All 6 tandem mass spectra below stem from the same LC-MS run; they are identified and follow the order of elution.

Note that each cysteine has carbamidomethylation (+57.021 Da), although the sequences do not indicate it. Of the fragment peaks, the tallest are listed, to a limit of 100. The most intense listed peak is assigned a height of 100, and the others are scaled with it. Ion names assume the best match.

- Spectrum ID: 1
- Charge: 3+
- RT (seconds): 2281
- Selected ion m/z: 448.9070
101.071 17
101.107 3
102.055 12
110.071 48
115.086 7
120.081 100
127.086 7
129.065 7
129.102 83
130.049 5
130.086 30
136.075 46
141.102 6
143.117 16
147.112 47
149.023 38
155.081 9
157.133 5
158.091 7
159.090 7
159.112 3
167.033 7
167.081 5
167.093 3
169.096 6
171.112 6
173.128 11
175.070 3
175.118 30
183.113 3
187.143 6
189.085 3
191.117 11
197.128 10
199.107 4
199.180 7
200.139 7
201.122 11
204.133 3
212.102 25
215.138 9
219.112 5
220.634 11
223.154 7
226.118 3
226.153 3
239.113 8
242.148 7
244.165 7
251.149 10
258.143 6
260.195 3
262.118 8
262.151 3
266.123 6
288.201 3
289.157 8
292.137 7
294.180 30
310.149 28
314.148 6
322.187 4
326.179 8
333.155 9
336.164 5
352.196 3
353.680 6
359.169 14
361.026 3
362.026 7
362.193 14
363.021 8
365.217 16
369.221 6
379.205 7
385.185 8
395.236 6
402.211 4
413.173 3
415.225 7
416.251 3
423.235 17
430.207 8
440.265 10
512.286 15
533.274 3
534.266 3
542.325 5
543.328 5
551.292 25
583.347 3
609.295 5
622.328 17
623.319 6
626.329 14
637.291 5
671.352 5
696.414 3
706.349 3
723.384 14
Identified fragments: immonium Q 101.071, immonium K 101.107, immonium H 110.071, immonium F 120.081, y1-H2O+ 129.102, y1-NH3+ 130.086, y1+ 147.112, b2-H2O+ 155.081, y3++ 183.113, b3-H2O+ 292.137, y2+ 294.180, b3+ 310.149, internal NFA 333.155, internal THL 352.196, y6-NH3++ 353.680, internal PNF 359.169, y6++ 362.193, y3+ 365.217, internal HLQ 379.205, a4+ 395.236, b4+ 423.235, internal APNF 430.207, y4+ 512.286, b5-NH3+ 534.266, b5+ 551.292, y5-NH3+ 609.295, b6+ 622.328, y5+ 626.329, y6-NH3+ 706.349, y6+ 723.384
Leading candidate: ATHLQAPNFAFK [secure, 99%]
Precursor error: +0.4 ppm
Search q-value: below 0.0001
Neutral mass: 1343.699 Da

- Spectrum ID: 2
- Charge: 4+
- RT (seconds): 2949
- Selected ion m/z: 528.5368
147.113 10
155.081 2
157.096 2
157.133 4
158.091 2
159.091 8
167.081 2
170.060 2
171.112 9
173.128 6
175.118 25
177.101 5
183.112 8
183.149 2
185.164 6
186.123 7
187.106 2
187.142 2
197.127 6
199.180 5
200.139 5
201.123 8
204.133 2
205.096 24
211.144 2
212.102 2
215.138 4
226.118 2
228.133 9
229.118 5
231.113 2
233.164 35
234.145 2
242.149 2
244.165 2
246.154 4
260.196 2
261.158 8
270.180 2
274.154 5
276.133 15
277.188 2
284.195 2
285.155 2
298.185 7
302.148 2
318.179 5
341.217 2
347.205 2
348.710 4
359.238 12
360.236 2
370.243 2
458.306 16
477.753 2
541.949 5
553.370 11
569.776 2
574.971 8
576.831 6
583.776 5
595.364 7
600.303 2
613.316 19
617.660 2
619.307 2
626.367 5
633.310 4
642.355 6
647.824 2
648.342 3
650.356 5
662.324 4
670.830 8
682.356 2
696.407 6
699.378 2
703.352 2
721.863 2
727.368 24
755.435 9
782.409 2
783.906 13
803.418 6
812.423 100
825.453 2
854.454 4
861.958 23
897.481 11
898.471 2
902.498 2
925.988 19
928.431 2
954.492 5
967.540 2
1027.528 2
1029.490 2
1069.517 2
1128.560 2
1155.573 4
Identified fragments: internal VG 157.096, y1-NH3+ 158.091, internal AV 171.112, y1+ 175.118, internal FG-CO 177.101, internal ID-CO 201.123, internal FG 205.096, internal GAV 228.133, internal ID 229.118, a2+ 233.164, y2+ 246.154, b2+ 261.158, internal VGL 270.180, internal FGA 276.133, internal GLI 284.195, internal GAVG 285.155, y5++ 298.185, b3+ 318.179, internal AVGL 341.217, y6++ 348.710, y3+ 359.238, y4+ 458.306, y8++ 477.753, y14+++ 541.949, y15+++ 574.971, y5+ 595.364, y10++ 613.316, y17+++ 617.660, y11++ 670.830, y6+ 696.407, y12++ 727.368, y13++ 783.906, y14-H2O++ 803.418, y14++ 812.423, y7+ 825.453, y15++ 861.958, y16++ 897.481, y17++ 925.988, y8+ 954.492, y9+ 1069.517
Leading candidate: IFGAVGLIDRDEETHVLAR [secure, 99%]
Precursor error: +0.5 ppm
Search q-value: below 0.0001
Neutral mass: 2110.118 Da

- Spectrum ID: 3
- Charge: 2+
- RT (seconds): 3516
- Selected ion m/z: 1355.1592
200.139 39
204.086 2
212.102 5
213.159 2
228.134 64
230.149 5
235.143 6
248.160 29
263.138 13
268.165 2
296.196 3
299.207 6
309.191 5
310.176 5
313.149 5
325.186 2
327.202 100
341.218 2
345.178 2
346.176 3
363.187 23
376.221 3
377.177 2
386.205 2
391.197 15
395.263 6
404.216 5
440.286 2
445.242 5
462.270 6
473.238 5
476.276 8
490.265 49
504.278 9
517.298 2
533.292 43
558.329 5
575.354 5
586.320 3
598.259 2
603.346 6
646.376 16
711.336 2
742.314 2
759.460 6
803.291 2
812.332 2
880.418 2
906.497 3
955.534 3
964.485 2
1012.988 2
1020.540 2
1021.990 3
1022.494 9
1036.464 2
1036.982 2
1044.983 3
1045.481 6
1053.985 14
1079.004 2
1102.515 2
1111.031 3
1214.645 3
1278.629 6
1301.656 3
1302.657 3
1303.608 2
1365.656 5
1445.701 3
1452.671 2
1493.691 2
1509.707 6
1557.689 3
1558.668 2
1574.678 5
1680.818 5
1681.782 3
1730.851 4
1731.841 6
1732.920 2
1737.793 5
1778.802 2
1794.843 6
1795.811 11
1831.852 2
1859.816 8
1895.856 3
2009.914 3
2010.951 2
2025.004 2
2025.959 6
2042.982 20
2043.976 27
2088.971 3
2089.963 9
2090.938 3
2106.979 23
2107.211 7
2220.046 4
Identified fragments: a2+ 200.139, internal PN 212.102, internal IV 213.159, b2+ 228.134, y2-H2O+ 230.149, internal VY-CO 235.143, y2+ 248.160, internal VY 263.138, a3+ 299.207, b3-H2O+ 309.191, b3-NH3+ 310.176, internal PNT 313.149, internal LPN 325.186, b3+ 327.202, y3-H2O+ 345.178, y3+ 363.187, internal IVY 376.221, a4+ 462.270, b4-NH3+ 473.238, y4+ 476.276, b4+ 490.265, y5+ 533.292, a5+ 575.354, b5-NH3+ 586.320, b5+ 603.346, y6+ 646.376, y7+ 759.460, y8+ 906.497, y9+ 1020.540, y23-CH4SO++ 1021.990, y23-H2O++ 1044.983, y23-NH3++ 1045.481, y23++ 1053.985, y13+ 1278.629, y14+ 1365.656, y15+ 1452.671, y16+ 1509.707, y19+ 1737.793, y20+ 1794.843, y21+ 1895.856, y22+ 2009.914, y23-CH4SO+ 2042.982, y23-CH4SO+ isotope 2043.976, y23-H2O+ 2088.971, y23-NH3+ 2089.963, y23+ 2106.979, y24+ 2220.046
Leading candidate: NIVYLPNTGGGNGSSGGGSNM[Oxidation]LLGIDTK [secure, 99%]
Precursor error: -1.4 ppm
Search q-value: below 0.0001
Neutral mass: 2708.304 Da

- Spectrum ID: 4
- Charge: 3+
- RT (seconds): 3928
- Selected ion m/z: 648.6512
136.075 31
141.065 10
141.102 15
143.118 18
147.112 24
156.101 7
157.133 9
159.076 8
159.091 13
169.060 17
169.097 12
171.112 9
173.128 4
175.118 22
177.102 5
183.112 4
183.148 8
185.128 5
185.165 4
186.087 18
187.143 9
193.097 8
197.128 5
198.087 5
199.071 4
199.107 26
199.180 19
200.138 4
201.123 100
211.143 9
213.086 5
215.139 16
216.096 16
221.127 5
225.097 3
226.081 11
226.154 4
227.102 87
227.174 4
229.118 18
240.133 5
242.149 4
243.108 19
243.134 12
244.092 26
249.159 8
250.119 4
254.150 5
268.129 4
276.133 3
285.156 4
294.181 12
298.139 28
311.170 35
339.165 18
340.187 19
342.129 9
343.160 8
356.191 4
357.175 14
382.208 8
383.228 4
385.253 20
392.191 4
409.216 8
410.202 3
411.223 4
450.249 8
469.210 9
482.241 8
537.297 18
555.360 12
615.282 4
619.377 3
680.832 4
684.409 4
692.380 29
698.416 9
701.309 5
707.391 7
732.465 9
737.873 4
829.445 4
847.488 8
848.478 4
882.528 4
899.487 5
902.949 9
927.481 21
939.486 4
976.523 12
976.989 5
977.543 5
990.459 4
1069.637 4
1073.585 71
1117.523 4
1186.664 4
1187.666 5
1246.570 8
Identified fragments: y1+ 147.112, a2+ 201.123, b2+ 229.118, y2+ 294.181, b3+ 343.160, y4+ 482.241, y10-NH3++ 615.282, y6+ 692.380, y7+ 829.445, y9+ 1117.523, y10+ 1246.570
Leading candidate: DINELIEQCHPLGMFK [secure, 99%]
Precursor error: +1.9 ppm
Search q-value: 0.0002
Neutral mass: 1942.932 Da

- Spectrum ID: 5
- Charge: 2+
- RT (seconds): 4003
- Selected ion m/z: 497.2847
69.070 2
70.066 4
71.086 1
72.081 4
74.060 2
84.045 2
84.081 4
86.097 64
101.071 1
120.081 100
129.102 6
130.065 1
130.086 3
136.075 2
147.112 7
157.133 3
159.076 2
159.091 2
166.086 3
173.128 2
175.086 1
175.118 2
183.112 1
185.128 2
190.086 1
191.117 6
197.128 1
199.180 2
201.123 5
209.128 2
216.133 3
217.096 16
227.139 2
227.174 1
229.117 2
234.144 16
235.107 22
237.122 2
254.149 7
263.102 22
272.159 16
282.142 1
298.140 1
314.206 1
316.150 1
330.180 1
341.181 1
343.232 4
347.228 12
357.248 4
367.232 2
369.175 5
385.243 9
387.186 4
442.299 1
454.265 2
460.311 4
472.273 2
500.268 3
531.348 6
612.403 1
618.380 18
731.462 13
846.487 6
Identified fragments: immonium K-NH3 84.081, immonium L/I 86.097, immonium F 120.081, y1-H2O+ 129.102, y1-NH3+ 130.086, y1+ 147.112, internal AL-CO 157.133, internal SA 159.076, internal IS-CO 173.128, internal IS-H2O 183.112, internal AL 185.128, internal LL-CO 199.180, internal IS 201.123, y2-H2O+ 216.133, internal LL 227.174, internal DI 229.117, y2+ 234.144, a2+ 235.107, internal ISA-H2O 254.149, b2+ 263.102, internal ISA 272.159, internal DIS-H2O 298.140, internal LLS 314.206, internal DIS 316.150, y3+ 347.228, internal ISAL 385.243, internal DISA 387.186, y4-H2O+ 442.299, y4+ 460.311, y5+ 531.348, y6+ 618.380, y7+ 731.462, y8+ 846.487
Leading candidate: FDISALLSK [secure, 99%]
Precursor error: +0.6 ppm
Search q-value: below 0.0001
Neutral mass: 992.555 Da

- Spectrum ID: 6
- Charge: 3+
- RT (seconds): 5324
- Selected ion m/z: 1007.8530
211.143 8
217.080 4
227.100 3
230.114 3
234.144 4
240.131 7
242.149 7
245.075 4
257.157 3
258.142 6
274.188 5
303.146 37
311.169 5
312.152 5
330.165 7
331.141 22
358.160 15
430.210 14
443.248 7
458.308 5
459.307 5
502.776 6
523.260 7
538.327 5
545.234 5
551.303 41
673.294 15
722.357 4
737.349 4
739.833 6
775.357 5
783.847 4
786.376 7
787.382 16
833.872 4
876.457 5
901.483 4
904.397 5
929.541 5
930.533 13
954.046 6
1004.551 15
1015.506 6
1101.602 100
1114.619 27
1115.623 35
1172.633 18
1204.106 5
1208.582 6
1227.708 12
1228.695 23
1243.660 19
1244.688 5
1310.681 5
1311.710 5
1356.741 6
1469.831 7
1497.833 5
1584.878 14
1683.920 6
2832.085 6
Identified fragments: internal AAP 240.131, internal GAL 242.149, y9++ 502.776, y4+ 523.260, y10++ 551.303, b14-NH3++ 739.833, b15-NH3++ 775.357, b15++ 783.847, y9+ 1004.551, y10+ 1101.602, y11+ 1172.633, y12+ 1243.660, y13+ 1356.741
Leading candidate: SSGDWEGALEKYTAAVLAAPPSALLYANR [probable, 90%]
Precursor error: +4.2 ppm
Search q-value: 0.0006
Neutral mass: 3020.537 Da

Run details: The analysed material came from Phaeodactylum tricornutum. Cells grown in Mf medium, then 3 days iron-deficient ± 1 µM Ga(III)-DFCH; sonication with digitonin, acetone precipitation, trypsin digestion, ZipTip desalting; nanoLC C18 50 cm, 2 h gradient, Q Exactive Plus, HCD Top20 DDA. The protein sample was treated with trypsin for digestion. Data acquired on Q Exactive Plus.